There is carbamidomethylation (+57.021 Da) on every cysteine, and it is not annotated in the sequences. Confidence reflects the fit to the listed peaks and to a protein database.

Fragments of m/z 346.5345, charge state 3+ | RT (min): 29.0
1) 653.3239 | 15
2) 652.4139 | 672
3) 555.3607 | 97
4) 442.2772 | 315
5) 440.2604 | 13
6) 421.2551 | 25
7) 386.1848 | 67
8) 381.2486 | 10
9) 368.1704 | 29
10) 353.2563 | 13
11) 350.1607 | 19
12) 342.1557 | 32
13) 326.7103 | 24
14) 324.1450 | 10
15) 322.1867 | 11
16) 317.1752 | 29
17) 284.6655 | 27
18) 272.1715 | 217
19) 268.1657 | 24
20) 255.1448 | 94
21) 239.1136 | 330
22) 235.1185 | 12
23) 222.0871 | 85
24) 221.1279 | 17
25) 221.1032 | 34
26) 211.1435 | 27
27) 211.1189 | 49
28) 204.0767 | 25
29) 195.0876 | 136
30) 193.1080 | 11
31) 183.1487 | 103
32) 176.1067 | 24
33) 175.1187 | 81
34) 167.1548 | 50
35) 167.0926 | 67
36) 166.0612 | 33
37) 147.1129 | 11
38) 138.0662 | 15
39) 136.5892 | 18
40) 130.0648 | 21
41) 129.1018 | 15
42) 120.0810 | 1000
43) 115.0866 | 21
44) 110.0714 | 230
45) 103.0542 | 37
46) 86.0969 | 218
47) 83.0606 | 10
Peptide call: FTHPLGLPR
Posterior probability: 99%
Close rivals: none found
Mods: none | Precursor mass error: -0.1 ppm | Bonds covered: 5 of 8 | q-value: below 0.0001 | Residues whose order the peaks leave open: F1-H3, G6-L7
Peak labels: 86.0969 imm(L/I) | 110.0714 imm(H) | 120.0810 imm(F) | 136.5892 y2 2+ | 175.1187 y1 | 183.1487 int(PL-CO) | 211.1189 int(TH-CO) | 211.1435 int(PL) | 221.1032 int(TH-H2O) | 221.1279 a2 | 235.1185 int(HP) | 239.1136 int(TH) | 255.1448 y2-NH3 | 268.1657 int(PLG) | 272.1715 y2 | 326.7103 y6 2+ | 368.1704 b3-H2O | 381.2486 int(PLGL) | 386.1848 b3 | 442.2772 y4 | 555.3607 y5 | 652.4139 y6

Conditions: The sample was prepared from Sordaria macrospora. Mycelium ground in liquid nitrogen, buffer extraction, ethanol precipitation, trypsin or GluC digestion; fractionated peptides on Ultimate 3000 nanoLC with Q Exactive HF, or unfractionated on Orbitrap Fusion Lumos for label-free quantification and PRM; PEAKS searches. The sample: strain: R19027 (wild type); genotype: wild type; genome: PRJNA391581; material: mycelium; time: 7 days; medium: BMM liquid medium; method: trypsin digestion, pH 8. Digestion enzyme: trypsin.